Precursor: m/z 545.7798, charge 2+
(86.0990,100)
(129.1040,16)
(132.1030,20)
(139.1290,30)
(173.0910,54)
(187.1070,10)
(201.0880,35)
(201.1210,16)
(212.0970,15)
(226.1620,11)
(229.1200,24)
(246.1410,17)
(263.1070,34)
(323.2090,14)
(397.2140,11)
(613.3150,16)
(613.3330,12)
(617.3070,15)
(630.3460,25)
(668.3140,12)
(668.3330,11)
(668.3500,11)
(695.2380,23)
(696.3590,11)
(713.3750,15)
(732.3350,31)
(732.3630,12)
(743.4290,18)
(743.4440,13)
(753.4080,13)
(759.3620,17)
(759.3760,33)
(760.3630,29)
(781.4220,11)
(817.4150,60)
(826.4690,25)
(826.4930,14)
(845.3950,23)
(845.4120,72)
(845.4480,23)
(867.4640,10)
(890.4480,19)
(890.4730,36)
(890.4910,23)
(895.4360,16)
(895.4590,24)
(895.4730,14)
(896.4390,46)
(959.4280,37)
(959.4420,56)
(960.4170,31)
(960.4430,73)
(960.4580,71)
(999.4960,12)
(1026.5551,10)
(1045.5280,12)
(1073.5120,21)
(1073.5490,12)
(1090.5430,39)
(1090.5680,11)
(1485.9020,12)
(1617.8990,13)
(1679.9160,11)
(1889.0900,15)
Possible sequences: {"AEM(+15.99)LRDLNL": "99%"}
PTMs: oxidation on M3
Molecular formula: C45H79N13O16S
Theoretical neutral mass: 1089.5488 Da
Backbone bonds with an ion: 7 of 8
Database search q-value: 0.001
Peak identities: imm L/I at 86.10, y1 at 132.10, a2 at 173.09, b2 at 201.09, y2-NH3 at 229.12, y2 at 246.14, y5-NH3 at 613.33, b5 at 617.31, y5 at 630.35, b6-CH4SO at 668.33, b6 at 732.34, y6 at 743.44, b7-CH4SO at 781.42, b7 at 845.41, y7 at 890.47, b8-CH4SO at 895.46

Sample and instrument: This sample is of Homo sapiens origin. The sample: strain: LCL 721.220; material: B-lymphoblast cell line; genotype: HLA-B*44:02 with tapasin; extract: MHC class I immunoaffinity purified peptides, acid eluted; fraction: 2. No protease step here; the peptides were measured undigested. Which instrument? TripleTOF 5600.